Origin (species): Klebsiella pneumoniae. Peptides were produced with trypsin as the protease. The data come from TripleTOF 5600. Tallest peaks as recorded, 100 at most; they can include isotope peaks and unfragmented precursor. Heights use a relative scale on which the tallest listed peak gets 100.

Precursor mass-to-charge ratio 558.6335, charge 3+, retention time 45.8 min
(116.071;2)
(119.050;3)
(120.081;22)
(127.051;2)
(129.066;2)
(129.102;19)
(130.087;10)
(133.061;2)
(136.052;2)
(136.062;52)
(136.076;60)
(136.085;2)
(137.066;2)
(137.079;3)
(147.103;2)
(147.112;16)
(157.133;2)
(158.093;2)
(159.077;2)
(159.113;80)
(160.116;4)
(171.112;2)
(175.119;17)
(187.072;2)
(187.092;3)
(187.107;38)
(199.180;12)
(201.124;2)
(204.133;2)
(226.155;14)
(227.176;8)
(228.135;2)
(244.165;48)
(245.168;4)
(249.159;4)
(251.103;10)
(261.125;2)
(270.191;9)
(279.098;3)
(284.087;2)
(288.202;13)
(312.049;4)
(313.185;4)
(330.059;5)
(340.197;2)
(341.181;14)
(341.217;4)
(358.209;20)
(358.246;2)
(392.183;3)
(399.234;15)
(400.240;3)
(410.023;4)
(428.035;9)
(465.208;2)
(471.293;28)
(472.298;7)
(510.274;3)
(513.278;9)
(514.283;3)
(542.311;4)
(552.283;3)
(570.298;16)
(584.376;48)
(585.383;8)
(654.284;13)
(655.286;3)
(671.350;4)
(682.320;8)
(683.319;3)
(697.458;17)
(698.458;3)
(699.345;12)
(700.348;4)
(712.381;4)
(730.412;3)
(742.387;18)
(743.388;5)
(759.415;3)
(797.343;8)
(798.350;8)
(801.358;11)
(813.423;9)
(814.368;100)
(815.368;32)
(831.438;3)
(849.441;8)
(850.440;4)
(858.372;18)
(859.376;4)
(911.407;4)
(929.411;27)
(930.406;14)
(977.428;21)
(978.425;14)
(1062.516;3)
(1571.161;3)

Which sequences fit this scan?
RLENGEDYLLINPK
Match probability: 99%

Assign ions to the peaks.
y_1-H2O (129.102), y_1-NH3 (130.087), Imm-Y (136.076), Imm-Y iso1 (137.079), y_1 (147.112), internal-GE-CO (159.077), internal-GE (187.072), internal-LL-CO (199.180), y_2-H2O (226.155), internal-LL (227.176), internal-IN (228.135), y_2 (244.165), y_2 iso1 (245.168), internal-DY-CO (251.103), b_2 (270.191), internal-DY (279.098), y_3-H2O (340.197), y_3-NH3 (341.181), internal-LIN (341.217), y_3 (358.209), internal-DYL (392.183), b_3 (399.234), b_3 iso1 (400.240), y_4 (471.293), y_4 iso1 (472.298), b_4 (513.278), b_4 iso1 (514.283), b_5-H2O (552.283), b_5 (570.298), y_5 (584.376), y_5 iso1 (585.383), a_6 (671.350), b_6-NH3 (682.320), b_6-NH3 iso1 (683.319), y_6 (697.458), y_6 iso1 (698.458), b_6 (699.345), b_6 iso1 (700.348), b_7-NH3 (797.343), b_7-NH3 iso1 (798.350), b_7 (814.368), b_7 iso1 (815.368), b_8 (977.428), b_8 iso1 (978.425)

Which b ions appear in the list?
b2, b3, b4, b5, b6, b7 and b8.

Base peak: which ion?
The peak at m/z 814.368 is b_7: the first 7 residues (RLENGED), charge 1+.